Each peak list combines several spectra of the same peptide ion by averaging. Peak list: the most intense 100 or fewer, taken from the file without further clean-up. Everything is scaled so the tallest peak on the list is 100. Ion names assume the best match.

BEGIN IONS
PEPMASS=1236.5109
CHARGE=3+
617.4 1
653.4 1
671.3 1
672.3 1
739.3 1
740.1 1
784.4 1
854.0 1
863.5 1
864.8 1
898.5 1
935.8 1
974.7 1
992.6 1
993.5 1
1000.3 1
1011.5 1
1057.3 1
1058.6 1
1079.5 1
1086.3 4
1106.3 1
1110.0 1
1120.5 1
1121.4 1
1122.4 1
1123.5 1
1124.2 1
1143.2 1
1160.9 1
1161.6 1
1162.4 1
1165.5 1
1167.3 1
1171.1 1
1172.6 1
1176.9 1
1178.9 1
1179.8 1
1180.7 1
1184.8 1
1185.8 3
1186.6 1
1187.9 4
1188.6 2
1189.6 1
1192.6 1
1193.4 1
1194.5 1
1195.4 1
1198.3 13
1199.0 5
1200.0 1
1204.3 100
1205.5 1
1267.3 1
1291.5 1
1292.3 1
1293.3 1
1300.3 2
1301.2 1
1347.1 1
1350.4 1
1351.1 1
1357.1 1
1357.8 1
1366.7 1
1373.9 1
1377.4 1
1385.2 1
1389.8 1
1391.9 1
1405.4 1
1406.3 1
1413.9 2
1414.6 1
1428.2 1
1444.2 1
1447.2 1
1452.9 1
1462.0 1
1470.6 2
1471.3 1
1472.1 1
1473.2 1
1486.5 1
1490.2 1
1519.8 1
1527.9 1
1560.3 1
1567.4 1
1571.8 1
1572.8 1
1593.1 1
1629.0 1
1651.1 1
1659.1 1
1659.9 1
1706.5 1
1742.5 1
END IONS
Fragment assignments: y18^2 (1185.8); precursor-H3PO4^3 (1204.3)
Sequences that fit:
1. (ac)-SQDNS(ph)DININDEKNEYNDEDIKEYYNEFK [40%]
2. (ac)-S(ph)QDNSDININDEKNEYNDEDIKEYYNEFK [40%]

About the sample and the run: Species of origin: Plasmodium falciparum. Fragmented using CID. Fragments were measured at unit resolution, so match them within 0.5 m/z.